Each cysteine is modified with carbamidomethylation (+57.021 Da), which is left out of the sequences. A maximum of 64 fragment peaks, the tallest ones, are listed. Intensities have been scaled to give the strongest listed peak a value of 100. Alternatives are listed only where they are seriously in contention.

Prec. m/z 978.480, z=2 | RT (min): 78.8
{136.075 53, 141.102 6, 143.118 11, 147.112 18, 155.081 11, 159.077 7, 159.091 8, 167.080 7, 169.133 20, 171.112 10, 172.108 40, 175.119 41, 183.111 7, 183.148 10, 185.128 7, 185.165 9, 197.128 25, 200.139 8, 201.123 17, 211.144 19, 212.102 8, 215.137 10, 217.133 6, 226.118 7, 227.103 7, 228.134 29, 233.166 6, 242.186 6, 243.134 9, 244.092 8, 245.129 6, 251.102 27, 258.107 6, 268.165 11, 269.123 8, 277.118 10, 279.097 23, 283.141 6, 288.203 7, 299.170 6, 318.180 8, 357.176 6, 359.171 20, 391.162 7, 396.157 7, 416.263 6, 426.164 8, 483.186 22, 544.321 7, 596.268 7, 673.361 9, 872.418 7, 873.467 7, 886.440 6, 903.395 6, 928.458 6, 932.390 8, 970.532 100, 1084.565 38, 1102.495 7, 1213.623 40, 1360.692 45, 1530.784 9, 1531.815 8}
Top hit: DYFGLFENPSLEQLQR
Match confidence: 0.99
Next best: none in contention
Mods: none | Chemical formula: C89H130N22O28 | Share of listed intensity explained: 59% | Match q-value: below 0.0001 | Protein: Uncharacterized protein (PHATRDRAFT_45518, B7FXY6)
Marked peaks:
{136.075 53 = immonium Y, 141.102 6 = unassigned, 143.118 11 = int(GL-CO), 147.112 18 = unassigned, 155.081 11 = unassigned, 159.077 7 = unassigned, 159.091 8 = unassigned, 167.080 7 = unassigned, 169.133 20 = unassigned, 171.112 10 = int(GL), 172.108 40 = unassigned, 175.119 41 = y1, 183.111 7 = int(SL-H2O), 183.148 10 = unassigned, 185.128 7 = unassigned, 185.165 9 = unassigned, 197.128 25 = unassigned, 200.139 8 = unassigned, 201.123 17 = int(SL), 211.144 19 = unassigned, 212.102 8 = int(NP), 215.137 10 = int(LE-CO), 217.133 6 = unassigned, 226.118 7 = unassigned, 227.103 7 = unassigned, 228.134 29 = unassigned, 233.166 6 = unassigned, 242.186 6 = unassigned, 243.134 9 = int(LE), 244.092 8 = int(EN), 245.129 6 = unassigned, 251.102 27 = a2, 258.107 6 = int(EQ), 268.165 11 = unassigned, 269.123 8 = unassigned, 277.118 10 = int(FE), 279.097 23 = b2, 283.141 6 = unassigned, 288.203 7 = unassigned, 299.170 6 = unassigned, 318.180 8 = int(FGL), 357.176 6 = unassigned, 359.171 20 = unassigned, 391.162 7 = int(FEN), 396.157 7 = unassigned, 416.263 6 = y3, 426.164 8 = b3, 483.186 22 = b4, 544.321 7 = y4, 596.268 7 = b5, 673.361 9 = y5, 872.418 7 = unassigned, 873.467 7 = y7, 886.440 6 = unassigned, 903.395 6 = unassigned, 928.458 6 = unassigned, 932.390 8 = unassigned, 970.532 100 = y8, 1084.565 38 = y9, 1102.495 7 = unassigned, 1213.623 40 = y10, 1360.692 45 = y11, 1530.784 9 = y13, 1531.815 8 = unassigned}

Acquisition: Material from Phaeodactylum tricornutum was analysed. The sample: material: cells. The proteins had been digested by trypsin. Mass spectrometer used: Q Exactive Plus.